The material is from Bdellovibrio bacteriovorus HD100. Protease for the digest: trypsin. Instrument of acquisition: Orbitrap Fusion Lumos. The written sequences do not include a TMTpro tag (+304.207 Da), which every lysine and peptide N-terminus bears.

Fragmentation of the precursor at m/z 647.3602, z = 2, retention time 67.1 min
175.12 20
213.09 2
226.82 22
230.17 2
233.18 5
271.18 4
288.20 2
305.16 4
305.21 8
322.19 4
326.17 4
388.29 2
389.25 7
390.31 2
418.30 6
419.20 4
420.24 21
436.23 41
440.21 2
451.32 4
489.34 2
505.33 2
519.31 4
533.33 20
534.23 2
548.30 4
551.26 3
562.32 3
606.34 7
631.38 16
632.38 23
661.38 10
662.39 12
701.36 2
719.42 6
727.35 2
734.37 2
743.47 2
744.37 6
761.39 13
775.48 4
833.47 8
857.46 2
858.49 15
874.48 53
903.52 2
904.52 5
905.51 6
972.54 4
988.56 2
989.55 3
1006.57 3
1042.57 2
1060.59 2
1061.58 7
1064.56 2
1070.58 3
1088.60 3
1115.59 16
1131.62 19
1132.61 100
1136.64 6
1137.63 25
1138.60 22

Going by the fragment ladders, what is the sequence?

Precursor record: m/z 647.3602 | charge 2+ | neutral mass 1292.706 Da.

y ladder from the C-terminus, baseline water + proton = 19.018:
y1 175.12: +156.10 = R
y2 322.19: +147.07 = F
y3 436.23: +114.04 = N
y4 551.26: +115.03 = D
y6 761.39: +210.13 = a gap that could be L/I + P
y7 874.48: +113.09 = L/I
End of the y ladder to MH+: 419.23 = D with the terminal +304.21

The b-ion series, read from the N-terminus, with a start of 1.007 (one proton):
b1 420.24: +419.23 = D with the terminal +304.21
b2 533.33: +113.09 = L/I
b4 743.47: +210.14 = a gap that could be L/I + P
b5 858.49: +115.02 = D
b6 972.54: +114.05 = N
The gap from the last b ion to the whole peptide (MH+, less water) is 303.16, which corresponds to a gap that could be F + R

These singly charged ions give only part of the sequence: DL(210.14 Da)DNFR. L is written for L/I.

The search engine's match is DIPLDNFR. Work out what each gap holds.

- PL: calculated 210.137, observed 210.14
Total: 1292.705 Da calculated, 1292.706 Da from the precursor.

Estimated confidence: confident
What each peak is:
175.12  y1
322.19  y2
436.23  y3
551.26  y4
761.39  y6
874.48  y7
420.24  b1
533.33  b2
743.47  b4
858.49  b5
972.54  b6
305.16  y2-17
419.20  y3-17
534.23  y4-17
744.37  y6-17
857.46  y7-17
505.33  a2
326.17  PLD internal
440.21  PLDN internal
305.21  intact tag